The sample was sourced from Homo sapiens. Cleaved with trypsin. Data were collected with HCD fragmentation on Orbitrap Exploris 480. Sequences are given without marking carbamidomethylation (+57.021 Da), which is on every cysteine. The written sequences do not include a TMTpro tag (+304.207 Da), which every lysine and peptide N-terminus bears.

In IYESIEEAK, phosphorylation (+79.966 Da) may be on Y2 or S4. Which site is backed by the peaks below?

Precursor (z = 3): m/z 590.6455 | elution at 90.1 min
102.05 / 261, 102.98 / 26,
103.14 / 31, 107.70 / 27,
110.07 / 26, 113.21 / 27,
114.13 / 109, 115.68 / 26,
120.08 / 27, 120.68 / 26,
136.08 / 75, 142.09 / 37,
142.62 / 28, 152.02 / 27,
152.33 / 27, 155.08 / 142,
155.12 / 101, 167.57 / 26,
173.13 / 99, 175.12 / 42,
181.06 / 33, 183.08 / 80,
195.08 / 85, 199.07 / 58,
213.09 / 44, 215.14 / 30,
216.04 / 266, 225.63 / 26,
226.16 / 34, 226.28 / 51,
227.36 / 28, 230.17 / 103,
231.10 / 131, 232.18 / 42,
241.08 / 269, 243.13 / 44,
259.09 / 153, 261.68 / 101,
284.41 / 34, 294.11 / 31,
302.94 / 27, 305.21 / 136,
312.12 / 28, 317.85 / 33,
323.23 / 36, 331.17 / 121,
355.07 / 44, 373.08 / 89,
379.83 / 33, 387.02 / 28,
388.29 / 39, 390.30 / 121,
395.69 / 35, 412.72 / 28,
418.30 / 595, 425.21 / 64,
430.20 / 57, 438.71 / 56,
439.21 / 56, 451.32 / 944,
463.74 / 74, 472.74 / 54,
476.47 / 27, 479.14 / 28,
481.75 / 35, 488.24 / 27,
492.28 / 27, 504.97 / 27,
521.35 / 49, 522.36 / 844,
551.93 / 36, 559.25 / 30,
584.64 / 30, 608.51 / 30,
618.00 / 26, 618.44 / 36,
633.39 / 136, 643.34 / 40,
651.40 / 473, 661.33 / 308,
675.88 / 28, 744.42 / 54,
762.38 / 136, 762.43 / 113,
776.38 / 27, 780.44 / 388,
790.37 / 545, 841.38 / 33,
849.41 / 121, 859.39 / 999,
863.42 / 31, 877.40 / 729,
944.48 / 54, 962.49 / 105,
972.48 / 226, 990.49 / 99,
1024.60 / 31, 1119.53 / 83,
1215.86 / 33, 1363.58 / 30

Ion evidence (b2 at 661.33 and b3 at 790.37) fits Y2, not S4. The answer is Y2, corresponding to IY(+79.97)ESIEEAK.

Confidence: 0.99
Ion assignments: y1 (451.32); y1 2+ (226.16); y2 (522.36); y2 2+ (261.68); y3 (651.40); y4 (780.44); b1 (418.30); b2 (661.33); b3 (790.37); b4 (877.40); b5 (990.49); b6 (1119.53); y3-H2O (633.39); y4-H2O (762.43); b4-H2O (859.39); b5-H2O (972.48); a1 (390.30); a3 (762.38); a4 (849.41); a5 (962.49); int. IE-CO (215.14); int. EE-CO (231.10); int. EE-H2O (241.08); int. IE (243.13); int. EE (259.09); int. Y(+79.97)E-H2O (355.07); int. Y(+79.97)E (373.08); immonium E (102.05); immonium Y (136.08); immonium Y(ph) (216.04); tag ion (305.21)